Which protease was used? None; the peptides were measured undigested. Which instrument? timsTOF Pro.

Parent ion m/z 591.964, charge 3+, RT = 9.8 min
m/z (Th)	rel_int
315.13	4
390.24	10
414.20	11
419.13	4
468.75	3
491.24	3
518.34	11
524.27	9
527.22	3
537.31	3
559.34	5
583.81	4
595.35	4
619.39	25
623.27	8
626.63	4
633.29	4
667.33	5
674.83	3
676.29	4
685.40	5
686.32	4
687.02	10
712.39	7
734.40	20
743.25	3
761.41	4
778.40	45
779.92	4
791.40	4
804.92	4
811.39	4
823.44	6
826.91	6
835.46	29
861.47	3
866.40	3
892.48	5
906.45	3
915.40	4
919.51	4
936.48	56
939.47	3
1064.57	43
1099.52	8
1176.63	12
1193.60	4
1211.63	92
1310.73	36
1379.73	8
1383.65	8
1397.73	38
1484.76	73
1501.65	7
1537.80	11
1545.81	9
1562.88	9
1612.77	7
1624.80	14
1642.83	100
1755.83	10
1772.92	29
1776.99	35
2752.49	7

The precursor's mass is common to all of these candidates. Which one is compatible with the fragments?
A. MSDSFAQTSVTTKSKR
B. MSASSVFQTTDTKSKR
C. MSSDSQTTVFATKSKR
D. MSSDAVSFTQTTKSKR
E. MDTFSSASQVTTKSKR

Answer: B, MSASSVFQTTDTKSKR. Matched b and y ions: 5 for A, 12 for B, 5 for C, 5 for D and 4 for E.

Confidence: 0.99
Fragment matches:
- y_3, 390.24
- y_8++, 468.75
- y_4, 518.34
- y_9-NH3++, 524.27
- y_5, 619.39
- y_6, 734.40
- y_14++, 778.40
- y_7, 835.46
- y_9, 1064.57
- y_10-H2O, 1193.60
- y_10, 1211.63
- y_12-H2O, 1379.73
- y_12, 1397.73
- y_13, 1484.76
- y_14-H2O, 1537.80
- y_15-H2O, 1624.80
- y_15, 1642.83